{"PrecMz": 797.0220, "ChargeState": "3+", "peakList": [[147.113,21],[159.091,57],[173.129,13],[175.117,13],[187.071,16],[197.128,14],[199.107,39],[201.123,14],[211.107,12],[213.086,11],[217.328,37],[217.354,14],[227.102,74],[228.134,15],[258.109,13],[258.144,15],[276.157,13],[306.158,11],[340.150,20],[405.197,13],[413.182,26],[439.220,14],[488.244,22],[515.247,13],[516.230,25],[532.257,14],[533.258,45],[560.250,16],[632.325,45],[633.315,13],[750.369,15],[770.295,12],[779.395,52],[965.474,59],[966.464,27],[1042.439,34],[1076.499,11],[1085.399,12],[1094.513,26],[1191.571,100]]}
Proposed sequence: YTFNEDEGELPEWFVQEEK, secure, 99%
PTMs: none | Theoretical neutral mass: 2388.0434 Da | Share of listed intensity explained: 71% | Backbone bonds with an ion: 11 of 18 | Taxon: Homo sapiens | Precursor neutral mass: 2388.044 Da
Peak identities:
147.11: y1
159.09: Imm-W
187.07: internal-EG
199.11: internal-PE-CO
227.10: internal-PE
228.13: internal-VQ
258.11: internal-QE
258.14: y2-H2O
276.16: y2
405.20: y3
413.18: internal-PEW
515.25: y4-H2O
516.23: y4-NH3
533.26: y4
560.25: internal-PEWF
632.33: y5
770.30: b6
779.40: y6
965.47: y7
1076.50: y8-H2O
1085.40: b9
1094.51: y8
1191.57: y9

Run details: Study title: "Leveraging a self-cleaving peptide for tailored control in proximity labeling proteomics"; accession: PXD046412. The sample originates from Homo sapiens. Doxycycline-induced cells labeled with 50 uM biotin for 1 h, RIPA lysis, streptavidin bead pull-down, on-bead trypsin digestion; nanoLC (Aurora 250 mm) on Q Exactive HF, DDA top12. Experimental condition: material: cells; extract: streptavidin pull-down of biotinylated proteins. The sample was digested using trypsin. MS used: Q Exactive HF. Note that fragments of known charge are reported as if singly charged.